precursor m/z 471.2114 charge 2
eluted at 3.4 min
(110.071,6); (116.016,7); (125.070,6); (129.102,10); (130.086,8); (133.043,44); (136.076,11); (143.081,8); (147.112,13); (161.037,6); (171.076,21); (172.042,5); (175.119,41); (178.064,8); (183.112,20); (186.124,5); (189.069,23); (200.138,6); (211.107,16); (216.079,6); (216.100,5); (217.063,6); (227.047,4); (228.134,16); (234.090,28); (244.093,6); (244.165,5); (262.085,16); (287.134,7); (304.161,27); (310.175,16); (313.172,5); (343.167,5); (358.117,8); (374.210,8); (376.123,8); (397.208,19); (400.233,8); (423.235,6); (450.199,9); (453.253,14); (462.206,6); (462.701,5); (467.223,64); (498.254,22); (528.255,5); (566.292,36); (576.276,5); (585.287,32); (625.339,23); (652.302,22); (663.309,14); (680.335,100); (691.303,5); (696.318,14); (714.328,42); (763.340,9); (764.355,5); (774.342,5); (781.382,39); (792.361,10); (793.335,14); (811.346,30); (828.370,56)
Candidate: C[Carbamidomethyl]TNVYER
Estimated confidence: 99%
Other candidates: none in contention
Mods: carbamidomethylation on C1
Formula: C38H60N12O14S
Error: +1.0 ppm
Explained intensity: 43%
Bond coverage: 6 of 6
Precursor neutral mass: 940.408 Da
Peaks accounted for: 133.04 [a1] | 136.08 [imm. Y] | 175.12 [y1] | 234.09 [a2] | 262.09 [b2] | 287.13 [y2-NH3] | 304.16 [y2] | 358.12 [b3-H2O] | 450.20 [y3-NH3] | 462.21 [p-H2O(2+)] | 462.70 [p-NH3(2+)] | 467.22 [y3] | 566.29 [y4] | 663.31 [y5-NH3] | 680.34 [y5] | 764.36 [y6-NH3] | 781.38 [y6]

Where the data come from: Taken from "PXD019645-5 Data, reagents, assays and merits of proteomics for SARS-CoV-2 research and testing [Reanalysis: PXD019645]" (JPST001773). The sample was digested using trypsin. For these measurements the instrument was Orbitrap Fusion Lumos.